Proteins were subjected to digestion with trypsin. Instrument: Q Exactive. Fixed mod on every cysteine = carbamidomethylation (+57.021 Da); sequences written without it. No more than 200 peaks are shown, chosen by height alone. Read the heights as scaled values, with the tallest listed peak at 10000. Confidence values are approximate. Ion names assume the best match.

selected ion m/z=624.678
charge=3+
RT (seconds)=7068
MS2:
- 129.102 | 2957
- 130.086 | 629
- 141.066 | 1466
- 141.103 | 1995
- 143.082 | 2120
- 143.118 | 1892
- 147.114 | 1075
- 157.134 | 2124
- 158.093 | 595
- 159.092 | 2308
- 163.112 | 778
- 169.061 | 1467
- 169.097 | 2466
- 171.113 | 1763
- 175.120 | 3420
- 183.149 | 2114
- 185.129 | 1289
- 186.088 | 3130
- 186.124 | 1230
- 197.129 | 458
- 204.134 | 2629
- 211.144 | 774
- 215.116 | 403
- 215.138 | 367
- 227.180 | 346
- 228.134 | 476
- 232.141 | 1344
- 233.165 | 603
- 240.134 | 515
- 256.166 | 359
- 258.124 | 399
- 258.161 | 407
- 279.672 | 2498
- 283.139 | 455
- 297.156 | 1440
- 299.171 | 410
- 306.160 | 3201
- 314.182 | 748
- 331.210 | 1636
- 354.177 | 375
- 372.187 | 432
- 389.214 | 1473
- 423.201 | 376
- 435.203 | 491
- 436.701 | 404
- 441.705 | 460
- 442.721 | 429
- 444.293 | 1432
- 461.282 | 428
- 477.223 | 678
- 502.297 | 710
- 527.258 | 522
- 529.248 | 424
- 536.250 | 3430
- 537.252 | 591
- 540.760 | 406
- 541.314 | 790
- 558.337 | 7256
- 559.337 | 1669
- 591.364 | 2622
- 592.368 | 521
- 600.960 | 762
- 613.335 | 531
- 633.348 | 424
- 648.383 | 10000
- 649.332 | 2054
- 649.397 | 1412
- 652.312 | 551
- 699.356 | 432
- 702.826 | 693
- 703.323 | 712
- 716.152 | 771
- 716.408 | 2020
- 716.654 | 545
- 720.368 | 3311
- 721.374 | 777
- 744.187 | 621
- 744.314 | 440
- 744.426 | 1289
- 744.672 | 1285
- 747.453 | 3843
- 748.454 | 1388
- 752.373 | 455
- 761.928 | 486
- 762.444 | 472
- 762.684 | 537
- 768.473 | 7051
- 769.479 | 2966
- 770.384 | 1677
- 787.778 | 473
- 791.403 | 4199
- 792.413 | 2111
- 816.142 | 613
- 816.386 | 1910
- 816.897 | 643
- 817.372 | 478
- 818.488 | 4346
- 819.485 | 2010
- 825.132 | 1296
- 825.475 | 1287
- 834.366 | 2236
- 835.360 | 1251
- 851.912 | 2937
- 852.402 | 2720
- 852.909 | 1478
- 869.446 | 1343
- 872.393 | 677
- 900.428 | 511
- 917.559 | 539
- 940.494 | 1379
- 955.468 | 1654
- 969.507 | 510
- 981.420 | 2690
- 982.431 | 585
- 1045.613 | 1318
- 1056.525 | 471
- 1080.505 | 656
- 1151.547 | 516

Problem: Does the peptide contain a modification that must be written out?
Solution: No, there is none to report.

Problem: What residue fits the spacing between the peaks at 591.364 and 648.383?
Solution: Observed 57.019, residue mass 57.021, matched to glycine (G).

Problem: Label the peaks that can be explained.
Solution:
ion	m/z
y1	175.120
y2	232.141
y3	331.210
y4	444.293
y5	591.364
y6	648.383
y7	747.453
y8	818.488
y9	917.559
y11	1045.613
y14^2	716.408
b2	186.088
b3	283.139
b10	955.468
y2-NH3	215.116
y3-NH3	314.182
b2-NH3	169.061
b5-H2O	423.201
a2	158.093
int. GAV	228.134
int. GAVA	299.171
int. PGTCL	529.248
y5 iso1	592.368
y7 iso1	748.454
y8 iso1	819.485

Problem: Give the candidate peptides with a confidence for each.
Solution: ANPGTCLLGAVAVGFLVGR (99%)

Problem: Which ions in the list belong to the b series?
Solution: b2, b3 and b10.

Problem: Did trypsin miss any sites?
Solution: Missed sites: 0.